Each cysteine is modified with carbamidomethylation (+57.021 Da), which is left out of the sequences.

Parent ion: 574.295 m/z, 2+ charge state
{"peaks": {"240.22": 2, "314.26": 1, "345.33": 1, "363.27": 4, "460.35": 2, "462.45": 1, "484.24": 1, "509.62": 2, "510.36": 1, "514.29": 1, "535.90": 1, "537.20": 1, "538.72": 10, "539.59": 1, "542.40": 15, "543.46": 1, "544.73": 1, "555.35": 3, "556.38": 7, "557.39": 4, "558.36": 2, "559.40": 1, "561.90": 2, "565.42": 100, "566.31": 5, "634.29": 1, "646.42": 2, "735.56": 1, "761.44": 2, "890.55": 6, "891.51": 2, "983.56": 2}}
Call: EKEDSLEAVK (confidence 99%)
Elemental formula: C48H82N12O20
Share of listed intensity explained: 70%
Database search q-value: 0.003
From protein: CAP-Gly domain-containing linker protein 1 (Clip1, Q922J3)
Residues: 658-667
Residues the ladder does not order: S5-K10
Assigned peaks:
* 509.62 = y9^2
* 542.40 = y5-NH3
* 543.46 = y5-NH3 isotope
* 565.42 = p-H2O^2
* 646.42 = y6
* 761.44 = y7
* 890.55 = y8
* 891.51 = y8 isotope

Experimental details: The sample analysed here came from Mus musculus. Proteolysis: trypsin. Measured on LTQ Orbitrap (CID). Fragment m/z values are accurate only to about 0.5.